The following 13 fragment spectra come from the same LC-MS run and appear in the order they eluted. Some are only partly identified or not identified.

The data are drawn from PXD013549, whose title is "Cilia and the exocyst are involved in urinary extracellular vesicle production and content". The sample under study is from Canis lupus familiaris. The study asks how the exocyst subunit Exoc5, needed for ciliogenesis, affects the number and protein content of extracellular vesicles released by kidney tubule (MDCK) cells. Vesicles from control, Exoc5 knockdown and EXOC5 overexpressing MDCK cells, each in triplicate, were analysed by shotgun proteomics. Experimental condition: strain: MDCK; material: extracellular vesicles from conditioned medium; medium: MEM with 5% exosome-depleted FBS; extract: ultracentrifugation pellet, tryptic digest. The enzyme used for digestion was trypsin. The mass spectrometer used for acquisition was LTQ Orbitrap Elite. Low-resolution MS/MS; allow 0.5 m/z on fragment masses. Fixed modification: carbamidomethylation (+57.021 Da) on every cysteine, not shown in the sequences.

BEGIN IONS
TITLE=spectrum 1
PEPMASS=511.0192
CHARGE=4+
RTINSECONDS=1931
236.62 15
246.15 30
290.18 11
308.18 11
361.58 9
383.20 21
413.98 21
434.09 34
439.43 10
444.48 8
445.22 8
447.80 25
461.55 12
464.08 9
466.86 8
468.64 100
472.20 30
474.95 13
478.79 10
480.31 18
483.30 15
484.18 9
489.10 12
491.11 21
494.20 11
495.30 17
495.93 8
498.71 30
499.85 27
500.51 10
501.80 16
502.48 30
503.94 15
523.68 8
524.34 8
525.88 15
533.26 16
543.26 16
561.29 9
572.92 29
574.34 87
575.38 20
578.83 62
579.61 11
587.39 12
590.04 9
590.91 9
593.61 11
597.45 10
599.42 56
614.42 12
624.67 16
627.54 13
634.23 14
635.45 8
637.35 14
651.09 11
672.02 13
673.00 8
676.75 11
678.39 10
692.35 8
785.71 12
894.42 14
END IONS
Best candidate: GLHHSAGPHPPGKGPAAPEAR
Assignment confidence: very strong
Modified residues: none; Molecular formula: C89H137N31O25; Calculated monoisotopic mass: 2040.0402 Da; Precursor neutral mass: 2040.048 Da
Fragment ions: y2 246.15, b3-18 290.18, b3 308.18, b4 445.22, b9(2+) 447.80, y4 472.20, y11(2+) 525.88, y5 543.26, y12(2+) 574.34, y18(3+) 578.83, b19(3+) 599.42, y6 614.42, b13(2+) 637.35, b17(2+) 785.71, b9 894.42

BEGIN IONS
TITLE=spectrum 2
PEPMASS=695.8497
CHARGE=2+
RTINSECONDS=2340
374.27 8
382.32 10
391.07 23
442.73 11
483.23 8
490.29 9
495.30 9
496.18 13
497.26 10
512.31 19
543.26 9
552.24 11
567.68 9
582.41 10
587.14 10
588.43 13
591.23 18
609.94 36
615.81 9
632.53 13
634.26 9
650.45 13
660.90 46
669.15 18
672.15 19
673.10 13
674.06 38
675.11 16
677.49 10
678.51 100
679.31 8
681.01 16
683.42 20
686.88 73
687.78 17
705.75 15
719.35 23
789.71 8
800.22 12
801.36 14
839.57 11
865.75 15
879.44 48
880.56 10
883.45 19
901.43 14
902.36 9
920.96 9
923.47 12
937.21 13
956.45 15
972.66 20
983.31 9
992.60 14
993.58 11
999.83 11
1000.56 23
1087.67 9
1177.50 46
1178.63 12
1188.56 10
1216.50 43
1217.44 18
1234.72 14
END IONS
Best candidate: GRGGAICQTVSER
Assignment confidence: very strong
Modified residues: only the fixed ones; Molecular formula: C54H95N21O20S; Calculated monoisotopic mass: 1389.6783 Da; Precursor neutral mass: 1389.685 Da
Fragment ions: y3 391.07, y4 490.29, b6-17 495.30, b6 512.31, y5 591.23, b7 672.15, p-18(2+) 686.88, y6 719.35, b8 800.22, y7 879.44, y7 iso1 880.56, b9-18 883.45, b9 901.43, b9 iso1 902.36, y8 992.60, y8 iso1 993.58, b10 1000.56, b11 1087.67, y11 1177.50, y11 iso1 1178.63, b12 1216.50, b12 iso1 1217.44

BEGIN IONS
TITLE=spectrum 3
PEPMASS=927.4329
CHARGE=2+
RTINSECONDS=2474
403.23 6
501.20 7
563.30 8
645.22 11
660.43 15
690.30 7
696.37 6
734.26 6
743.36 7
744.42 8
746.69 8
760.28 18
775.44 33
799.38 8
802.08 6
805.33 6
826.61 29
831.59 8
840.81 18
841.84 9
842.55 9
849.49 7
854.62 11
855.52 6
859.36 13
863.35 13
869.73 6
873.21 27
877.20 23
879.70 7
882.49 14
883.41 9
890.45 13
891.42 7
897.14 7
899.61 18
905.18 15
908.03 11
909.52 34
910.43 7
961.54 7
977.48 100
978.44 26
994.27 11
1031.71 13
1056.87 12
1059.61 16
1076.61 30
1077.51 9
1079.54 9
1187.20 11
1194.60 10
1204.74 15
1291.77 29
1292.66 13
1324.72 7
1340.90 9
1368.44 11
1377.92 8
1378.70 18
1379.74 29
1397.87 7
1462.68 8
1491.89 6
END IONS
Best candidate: TTCLSSQVSDDEQKQK
Assignment confidence: very strong
Modified residues: only the fixed ones; Molecular formula: C73H124N22O32S; Calculated monoisotopic mass: 1852.8473 Da; Precursor neutral mass: 1852.851 Da
Fragment ions: y3 403.23, b5 563.30, y5 660.43, y13(2+) 746.69, y6 775.44, y14(2+) 826.61, a8 849.49, b15(2+) 854.62, b8-18 859.36, y15(2+) 877.20, y7 890.45, y7 iso1 891.42, y8 977.48, y8 iso1 978.44, y9 1076.61, y9 iso1 1077.51, b10 1079.54, b11 1194.60, y10 1204.74, y11 1291.77, y11 iso1 1292.66, y12 1378.70, y13 1491.89

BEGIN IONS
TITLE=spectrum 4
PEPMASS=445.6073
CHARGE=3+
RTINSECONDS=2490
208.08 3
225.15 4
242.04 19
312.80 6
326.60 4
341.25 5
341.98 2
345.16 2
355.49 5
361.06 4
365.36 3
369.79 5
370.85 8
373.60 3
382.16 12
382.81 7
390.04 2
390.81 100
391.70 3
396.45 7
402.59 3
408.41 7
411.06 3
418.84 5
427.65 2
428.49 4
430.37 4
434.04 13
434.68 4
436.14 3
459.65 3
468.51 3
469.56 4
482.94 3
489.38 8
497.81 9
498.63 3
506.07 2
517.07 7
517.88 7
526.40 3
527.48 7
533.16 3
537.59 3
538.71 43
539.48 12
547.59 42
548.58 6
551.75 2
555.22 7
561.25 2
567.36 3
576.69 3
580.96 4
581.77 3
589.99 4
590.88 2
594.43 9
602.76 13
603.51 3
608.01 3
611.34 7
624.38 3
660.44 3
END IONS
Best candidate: LQVVDRPRPVR
Assignment confidence: very strong
Modified residues: none; Molecular formula: C58H103N21O15; Calculated monoisotopic mass: 1333.7943 Da; Precursor neutral mass: 1333.800 Da
Fragment ions: b2 242.04, y6(2+) 390.81, y8(2+) 497.81, y9(2+) 547.59, b5 555.22, y10-17(2+) or y10-18(2+) 602.76, y5 624.38

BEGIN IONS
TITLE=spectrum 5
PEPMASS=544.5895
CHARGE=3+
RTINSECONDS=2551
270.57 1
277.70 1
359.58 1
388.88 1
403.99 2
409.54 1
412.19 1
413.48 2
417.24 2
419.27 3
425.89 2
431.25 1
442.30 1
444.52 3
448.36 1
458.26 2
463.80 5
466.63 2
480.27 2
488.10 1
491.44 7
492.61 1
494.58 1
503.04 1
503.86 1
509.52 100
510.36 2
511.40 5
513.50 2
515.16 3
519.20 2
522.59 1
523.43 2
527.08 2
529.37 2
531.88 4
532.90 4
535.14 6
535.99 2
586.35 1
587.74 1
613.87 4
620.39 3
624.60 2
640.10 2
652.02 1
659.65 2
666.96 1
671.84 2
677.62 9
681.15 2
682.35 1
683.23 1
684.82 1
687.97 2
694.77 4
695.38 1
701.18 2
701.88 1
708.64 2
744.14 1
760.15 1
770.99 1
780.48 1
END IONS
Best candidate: DWLQEQMSAPPSSR
Assignment confidence: weak
Precursor neutral mass: 1630.747 Da
Fragment ions: b8(2+) 509.52, b12-17(2+) 677.62

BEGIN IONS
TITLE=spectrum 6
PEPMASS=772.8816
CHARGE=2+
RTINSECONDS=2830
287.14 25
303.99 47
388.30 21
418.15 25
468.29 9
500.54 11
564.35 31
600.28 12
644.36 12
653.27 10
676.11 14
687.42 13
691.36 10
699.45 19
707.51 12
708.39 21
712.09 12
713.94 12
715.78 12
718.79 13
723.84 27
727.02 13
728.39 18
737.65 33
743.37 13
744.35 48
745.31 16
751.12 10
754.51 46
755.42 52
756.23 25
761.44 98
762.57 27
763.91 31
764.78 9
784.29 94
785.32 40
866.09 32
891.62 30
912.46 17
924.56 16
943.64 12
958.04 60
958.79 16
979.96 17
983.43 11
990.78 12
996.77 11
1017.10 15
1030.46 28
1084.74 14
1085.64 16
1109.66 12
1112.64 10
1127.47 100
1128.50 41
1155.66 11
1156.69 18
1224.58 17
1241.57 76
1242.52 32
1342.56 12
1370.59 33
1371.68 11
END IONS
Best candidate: FRNPPGDQSLEER
Assignment confidence: very strong
Modified residues: none; Molecular formula: C65H101N21O23; Calculated monoisotopic mass: 1543.7379 Da; Precursor neutral mass: 1543.749 Da
Fragment ions: b2-17 287.14, y2 or b2 303.99, b3 418.15, y10(2+) 564.35, y12(2+) 699.45, y6-17 744.35, y6-17 iso1 745.31, y6 761.44, y6 iso1 762.57, p-18(2+) 763.91, b7 784.29, b7 iso1 785.32, b8 912.46, y9 1030.46, b10 1112.64, y10 1127.47, y10 iso1 1128.50, b11-17 or y11-17 1224.58, y11 1241.57, y11 iso1 1242.52, a12 1342.56, b12 1370.59, b12 iso1 1371.68

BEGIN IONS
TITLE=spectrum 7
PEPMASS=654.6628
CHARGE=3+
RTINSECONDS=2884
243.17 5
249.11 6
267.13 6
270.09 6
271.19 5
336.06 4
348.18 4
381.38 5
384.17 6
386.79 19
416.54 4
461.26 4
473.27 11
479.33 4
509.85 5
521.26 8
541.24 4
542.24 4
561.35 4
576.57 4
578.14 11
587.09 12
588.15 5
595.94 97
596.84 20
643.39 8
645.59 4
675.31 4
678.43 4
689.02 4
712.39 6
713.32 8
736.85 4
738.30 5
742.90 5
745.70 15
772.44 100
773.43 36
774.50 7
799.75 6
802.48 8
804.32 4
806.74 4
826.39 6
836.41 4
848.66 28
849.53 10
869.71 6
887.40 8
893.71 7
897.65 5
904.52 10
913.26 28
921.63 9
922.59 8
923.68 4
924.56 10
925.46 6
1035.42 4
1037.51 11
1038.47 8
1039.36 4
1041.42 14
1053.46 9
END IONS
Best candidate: HEVLKAENPGDPSDLQGR
Assignment confidence: very strong
Modified residues: none; Molecular formula: C82H132N26O30; Calculated monoisotopic mass: 1960.9603 Da; Precursor neutral mass: 1960.967 Da
Fragment ions: b2-18 249.11, b2 267.13, b3-18 348.18, y7(2+) 386.79, y4 473.27, b4 479.33, b9(2+) 509.85, y10(2+) 521.26, y11(2+) 578.14, b11(2+) 595.94, y6 675.31, b14(2+) 745.70, y7 772.44, y7 iso1 773.43, y16(2+) 848.66, y8 887.40, y17(2+) 913.26, b8 921.63, y10 1041.42

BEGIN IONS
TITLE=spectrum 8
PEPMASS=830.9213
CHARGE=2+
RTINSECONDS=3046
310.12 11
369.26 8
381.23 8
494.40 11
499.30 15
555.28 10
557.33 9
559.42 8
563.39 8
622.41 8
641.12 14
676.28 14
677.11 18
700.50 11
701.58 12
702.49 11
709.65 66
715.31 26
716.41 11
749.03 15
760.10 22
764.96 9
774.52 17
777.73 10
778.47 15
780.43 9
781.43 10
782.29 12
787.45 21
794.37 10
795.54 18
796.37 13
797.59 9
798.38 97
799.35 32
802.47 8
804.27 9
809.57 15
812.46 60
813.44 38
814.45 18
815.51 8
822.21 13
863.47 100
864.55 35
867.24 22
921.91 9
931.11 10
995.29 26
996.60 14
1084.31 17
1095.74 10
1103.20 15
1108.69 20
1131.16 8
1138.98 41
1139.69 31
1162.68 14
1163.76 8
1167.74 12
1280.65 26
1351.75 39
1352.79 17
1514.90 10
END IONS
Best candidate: NEVRPSDGPSQLAYK
Assignment confidence: very strong
Modified residues: none; Molecular formula: C71H113N21O25; Calculated monoisotopic mass: 1659.8216 Da; Precursor neutral mass: 1659.828 Da
Fragment ions: y2 310.12, y3 381.23, y4 494.40, b4 499.30, y5 622.41, y13(2+) 709.65, b7-18 780.43, b7-17 781.43, b7 798.38, b7 iso1 799.35, p-18(2+) 822.21, y8 863.47, y8 iso1 864.55, y11 1162.68, y11 iso1 1163.76, b12 1280.65, b13 1351.75, b13 iso1 1352.79

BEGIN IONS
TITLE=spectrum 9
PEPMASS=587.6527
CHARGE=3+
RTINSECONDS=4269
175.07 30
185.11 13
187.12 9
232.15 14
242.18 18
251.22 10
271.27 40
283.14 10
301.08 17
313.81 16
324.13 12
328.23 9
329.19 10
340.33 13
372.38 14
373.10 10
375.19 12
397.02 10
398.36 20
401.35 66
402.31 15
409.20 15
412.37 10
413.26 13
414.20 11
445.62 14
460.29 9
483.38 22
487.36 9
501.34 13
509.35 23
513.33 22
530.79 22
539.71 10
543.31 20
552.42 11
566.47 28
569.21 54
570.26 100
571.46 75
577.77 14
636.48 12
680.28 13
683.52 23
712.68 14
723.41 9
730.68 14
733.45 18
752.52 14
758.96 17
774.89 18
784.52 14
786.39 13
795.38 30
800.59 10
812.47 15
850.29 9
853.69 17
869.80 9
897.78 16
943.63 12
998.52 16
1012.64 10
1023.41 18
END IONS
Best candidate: ENREEHLGILGPQLR
Assignment confidence: very strong
Modified residues: none; Molecular formula: C75H125N25O24; Calculated monoisotopic mass: 1759.9329 Da; Precursor neutral mass: 1759.936 Da
Fragment ions: y1 175.07, y2-17 271.27, b8(2+) 483.38, y4 513.33, b9(2+) 539.71, y10(2+) or y5-18 552.42, y5 570.26, y6 683.52, b6 795.38, y8 853.69

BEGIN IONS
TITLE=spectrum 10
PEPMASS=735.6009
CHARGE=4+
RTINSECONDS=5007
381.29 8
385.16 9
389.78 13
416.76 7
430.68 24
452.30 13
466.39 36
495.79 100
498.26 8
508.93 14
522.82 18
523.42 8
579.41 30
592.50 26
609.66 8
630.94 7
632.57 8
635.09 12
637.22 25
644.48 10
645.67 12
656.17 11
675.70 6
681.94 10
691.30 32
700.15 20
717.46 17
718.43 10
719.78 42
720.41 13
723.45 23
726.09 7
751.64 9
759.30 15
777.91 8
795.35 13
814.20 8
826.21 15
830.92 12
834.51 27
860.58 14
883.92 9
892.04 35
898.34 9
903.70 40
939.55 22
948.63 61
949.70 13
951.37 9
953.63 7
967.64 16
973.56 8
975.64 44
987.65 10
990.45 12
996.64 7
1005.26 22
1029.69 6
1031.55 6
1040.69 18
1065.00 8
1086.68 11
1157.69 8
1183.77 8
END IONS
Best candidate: ALVRPGEHALLDNDGLYDPDCDRDGR
Assignment confidence: strong
Modified residues: only the fixed ones; Molecular formula: C122H191N39O44S; Calculated monoisotopic mass: 2938.3628 Da; Precursor neutral mass: 2938.374 Da
Fragment ions: y6(2+) 389.78, b8(2+) 430.68, b9(2+) 466.39, y8(2+) 495.79, b10(2+) 522.82, b11(2+) 579.41, y11(2+) 691.30, y12(2+) 719.78, b7 723.45, b14(2+) 751.64, y14(2+) 834.51, b8 860.58, y15(2+) 892.04, b24(3+) 903.70, y16(2+) 948.63, b18(2+) 975.64, y8 990.45, y17(2+) 1005.26, y18-18(2+) 1031.55, y18(2+) 1040.69, b11 1157.69

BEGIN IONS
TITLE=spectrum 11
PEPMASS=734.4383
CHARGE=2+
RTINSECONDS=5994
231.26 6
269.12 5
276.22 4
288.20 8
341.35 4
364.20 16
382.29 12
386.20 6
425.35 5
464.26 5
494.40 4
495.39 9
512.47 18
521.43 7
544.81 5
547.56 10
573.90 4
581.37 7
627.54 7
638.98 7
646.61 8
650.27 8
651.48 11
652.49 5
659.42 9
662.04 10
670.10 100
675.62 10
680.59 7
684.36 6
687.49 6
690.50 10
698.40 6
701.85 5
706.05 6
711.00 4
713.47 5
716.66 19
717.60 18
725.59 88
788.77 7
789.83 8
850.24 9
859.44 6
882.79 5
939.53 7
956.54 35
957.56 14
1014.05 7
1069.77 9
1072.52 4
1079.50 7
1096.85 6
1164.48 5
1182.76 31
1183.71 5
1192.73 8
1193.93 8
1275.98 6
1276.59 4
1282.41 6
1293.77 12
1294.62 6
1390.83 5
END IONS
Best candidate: ERLLPALQSAITR
Assignment confidence: very strong
Modified residues: none; Molecular formula: C64H114N20O19; Calculated monoisotopic mass: 1466.8569 Da; Precursor neutral mass: 1466.862 Da
Fragment ions: b2-17 269.12, y2 276.22, b3-17 382.29, b4-18 494.40, b4-17 495.39, b4 512.47, y5 547.56, a5 581.37, y12(2+) 670.10, y6 675.62, b6 680.59, p-18(2+) 725.59, y8 859.44, y9-17 939.53, y9 956.54, y9 iso1 957.56, y10 1069.77, b10 1079.50, y11 1182.76, y11 iso1 1183.71, b11 1192.73, b12 1293.77, b12 iso1 1294.62

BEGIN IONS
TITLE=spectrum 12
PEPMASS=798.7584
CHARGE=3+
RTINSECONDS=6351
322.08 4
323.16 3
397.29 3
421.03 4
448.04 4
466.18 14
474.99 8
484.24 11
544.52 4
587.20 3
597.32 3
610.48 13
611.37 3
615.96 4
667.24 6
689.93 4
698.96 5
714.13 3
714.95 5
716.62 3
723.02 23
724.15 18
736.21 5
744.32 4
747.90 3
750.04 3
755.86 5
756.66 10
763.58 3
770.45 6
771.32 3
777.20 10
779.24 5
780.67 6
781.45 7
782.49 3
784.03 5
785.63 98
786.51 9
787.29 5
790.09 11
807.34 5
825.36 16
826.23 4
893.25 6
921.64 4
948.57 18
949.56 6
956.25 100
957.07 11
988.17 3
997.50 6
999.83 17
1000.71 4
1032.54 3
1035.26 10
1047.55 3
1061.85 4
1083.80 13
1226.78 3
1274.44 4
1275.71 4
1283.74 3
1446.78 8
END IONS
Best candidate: GGGGPASPEDPRSPALPQLPQLPR
Assignment confidence: strong
Modified residues: none; Molecular formula: C104H168N32O33; Calculated monoisotopic mass: 2393.2452 Da; Precursor neutral mass: 2393.253 Da
Fragment ions: b6 397.29, b7-18 466.18, y8(2+) 474.99, b7 484.24, y5 610.48, y5 iso1 611.37, y20(3+) 723.02, y14(2+) 785.63, b10-18 807.34, b10 825.36, b10 iso1 826.23, y8 948.57, y8 iso1 949.56, y17(2+) 956.25, y18(2+) 999.83, y19(2+) 1035.26, y20(2+) 1083.80, b16 1446.78

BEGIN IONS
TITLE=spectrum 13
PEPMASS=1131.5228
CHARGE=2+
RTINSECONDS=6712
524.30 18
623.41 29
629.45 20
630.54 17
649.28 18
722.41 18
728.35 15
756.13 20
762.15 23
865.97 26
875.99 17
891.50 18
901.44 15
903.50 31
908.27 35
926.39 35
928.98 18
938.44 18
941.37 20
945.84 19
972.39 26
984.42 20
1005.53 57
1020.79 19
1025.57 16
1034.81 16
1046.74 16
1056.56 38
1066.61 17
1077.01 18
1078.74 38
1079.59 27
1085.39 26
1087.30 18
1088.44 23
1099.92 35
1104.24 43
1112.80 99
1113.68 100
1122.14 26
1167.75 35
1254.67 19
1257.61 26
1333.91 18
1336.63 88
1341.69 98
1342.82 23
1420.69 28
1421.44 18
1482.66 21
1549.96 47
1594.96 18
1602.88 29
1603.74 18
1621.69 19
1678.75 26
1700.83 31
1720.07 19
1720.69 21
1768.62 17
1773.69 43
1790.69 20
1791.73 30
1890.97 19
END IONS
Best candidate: DGQAVLENVSEDGGELSGCLGR
Assignment confidence: strong
Modified residues: only the fixed ones; Molecular formula: C90H148N28O38S; Calculated monoisotopic mass: 2261.0230 Da; Precursor neutral mass: 2261.031 Da
Fragment ions: y6 649.28, y8 891.50, b9 926.39, y10 1005.53, b12 1257.61, y13 1336.63, b15-18 1482.66, y15 1549.96, y16 1678.75, b17 1700.83, y17 1791.73, y18 1890.97